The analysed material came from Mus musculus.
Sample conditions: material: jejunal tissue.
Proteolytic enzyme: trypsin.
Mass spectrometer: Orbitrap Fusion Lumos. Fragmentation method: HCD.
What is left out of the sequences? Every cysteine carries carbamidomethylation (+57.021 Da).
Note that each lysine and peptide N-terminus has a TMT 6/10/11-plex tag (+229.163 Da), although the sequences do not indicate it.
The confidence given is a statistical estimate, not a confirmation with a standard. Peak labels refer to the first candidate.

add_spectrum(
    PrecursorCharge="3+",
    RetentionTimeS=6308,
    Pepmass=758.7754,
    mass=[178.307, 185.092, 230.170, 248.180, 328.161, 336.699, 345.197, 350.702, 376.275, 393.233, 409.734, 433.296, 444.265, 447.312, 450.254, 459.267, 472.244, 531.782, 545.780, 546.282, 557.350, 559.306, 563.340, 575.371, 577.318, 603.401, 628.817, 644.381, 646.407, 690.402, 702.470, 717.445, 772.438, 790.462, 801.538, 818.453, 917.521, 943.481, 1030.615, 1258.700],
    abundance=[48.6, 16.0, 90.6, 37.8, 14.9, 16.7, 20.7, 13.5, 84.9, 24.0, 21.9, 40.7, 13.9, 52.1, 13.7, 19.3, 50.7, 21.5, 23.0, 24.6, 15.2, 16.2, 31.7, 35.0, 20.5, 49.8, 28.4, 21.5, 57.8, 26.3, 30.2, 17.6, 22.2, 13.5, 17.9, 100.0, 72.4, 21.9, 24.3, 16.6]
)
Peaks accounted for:
- 376.275: y1
- 447.312: y2
- 575.371: y3
- 646.407: y4
- 717.445: y5
- 393.233: b1
- 577.318: b3
- 690.402: b4
- 818.453: b5
- 917.521: b6
- 1030.615: b7
- 1258.700: b10
- 559.306: b3-H2O
- 790.462: a5
- 185.092: int. PS
- 328.161: int. GGNV
- 230.170: intact tag
Top hit: YPSLQVIGGNVVTAAQAK
Reliability: near certain
PTMs: only the fixed ones | Calculated monoisotopic mass: 2273.3149 Da | Mass error: -4.6 ppm | Intensity explained: 53% | Backbone bonds with an ion: 12 of 17 | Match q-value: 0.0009 | Protein match: Inosine-5'-monophosphate dehydrogenase 2 (Impdh2, P24547) | Location: 294-311 | Species: Mus musculus | Neutral mass: 2273.304 Da | Order not fixed by the main ion series: P2-S3, G8-N10, V11-T13